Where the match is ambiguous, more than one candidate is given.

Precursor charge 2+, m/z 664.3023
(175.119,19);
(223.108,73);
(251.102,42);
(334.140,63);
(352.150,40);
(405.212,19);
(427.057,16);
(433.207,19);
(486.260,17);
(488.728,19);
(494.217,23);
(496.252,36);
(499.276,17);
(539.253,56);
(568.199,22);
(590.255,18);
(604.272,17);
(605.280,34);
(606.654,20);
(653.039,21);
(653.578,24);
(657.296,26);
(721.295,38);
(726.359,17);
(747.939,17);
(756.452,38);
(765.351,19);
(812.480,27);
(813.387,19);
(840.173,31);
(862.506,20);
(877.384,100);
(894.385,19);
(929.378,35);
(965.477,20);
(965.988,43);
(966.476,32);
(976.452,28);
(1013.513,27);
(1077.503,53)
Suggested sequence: SYTVGVMMM[Oxidation]HR
Match confidence: about even
Alternative assignments: SYTVGVMM[Oxidation]MHR - less likely
Neutral mass: 1326.590 Da
Identified fragments (best match): 175.12 (y1), 223.11 (a2), 251.10 (b2), 334.14 (b3-H2O), 352.15 (b3), 433.21 (b4-H2O), 488.73 (y8 2+), 539.25 (y9 2+), 590.26 (y4), 657.30 (y5-CH4SO), 721.30 (y5), 813.39 (y7-CH4SO), 877.38 (y7), 976.45 (y8), 1077.50 (y9)

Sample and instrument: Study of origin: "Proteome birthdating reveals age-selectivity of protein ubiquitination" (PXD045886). The sample under study is from Homo sapiens. Experimental condition: treatment: vehicle (DMSO). Proteins were cut into peptides with trypsin. Measured on Orbitrap Fusion Lumos (HCD).